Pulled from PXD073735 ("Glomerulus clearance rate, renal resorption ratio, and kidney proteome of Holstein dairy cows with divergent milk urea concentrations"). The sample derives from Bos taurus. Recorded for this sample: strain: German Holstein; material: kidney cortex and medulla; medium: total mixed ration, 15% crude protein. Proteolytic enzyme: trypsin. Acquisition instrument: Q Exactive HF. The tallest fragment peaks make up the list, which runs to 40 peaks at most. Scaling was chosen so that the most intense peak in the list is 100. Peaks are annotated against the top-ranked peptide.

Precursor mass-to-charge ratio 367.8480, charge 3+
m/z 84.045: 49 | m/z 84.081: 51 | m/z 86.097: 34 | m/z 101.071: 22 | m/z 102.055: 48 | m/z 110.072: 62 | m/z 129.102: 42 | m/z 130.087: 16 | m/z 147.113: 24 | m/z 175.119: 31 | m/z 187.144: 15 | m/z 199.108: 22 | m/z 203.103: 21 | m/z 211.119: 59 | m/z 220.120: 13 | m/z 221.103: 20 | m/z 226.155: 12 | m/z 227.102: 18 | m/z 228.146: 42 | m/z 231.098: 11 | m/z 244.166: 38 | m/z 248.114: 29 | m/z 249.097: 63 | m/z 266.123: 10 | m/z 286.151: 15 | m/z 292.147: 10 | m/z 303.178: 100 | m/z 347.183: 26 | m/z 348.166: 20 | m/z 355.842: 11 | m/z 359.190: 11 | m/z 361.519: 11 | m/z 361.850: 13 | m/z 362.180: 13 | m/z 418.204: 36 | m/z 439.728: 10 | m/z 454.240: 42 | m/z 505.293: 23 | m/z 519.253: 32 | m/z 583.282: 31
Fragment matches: 84.045 immonium E-H2O, 101.071 immonium Q, 102.055 immonium E, 175.119 y1, 211.119 b2-NH3, 228.146 b2, 286.151 y2-NH3, 292.147 b5²⁺, 303.178 y2, 418.204 y3, 454.240 b4, 519.253 y4, 583.282 b5
Ranked matches:
1. ARPEETDQR: 99%
Elemental formula: C43H72N16O18
Calculated mass: 1100.5210 Da
Error: +1.0 ppm
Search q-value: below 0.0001
Protein: Glutamine--tRNA ligase (QARS1, Q3MHH4)
Protein positions: 194-202
Protein's organism: Bos taurus
Precursor neutral mass: 1100.522 Da
Order taken from the database: A1-R2, P3-E4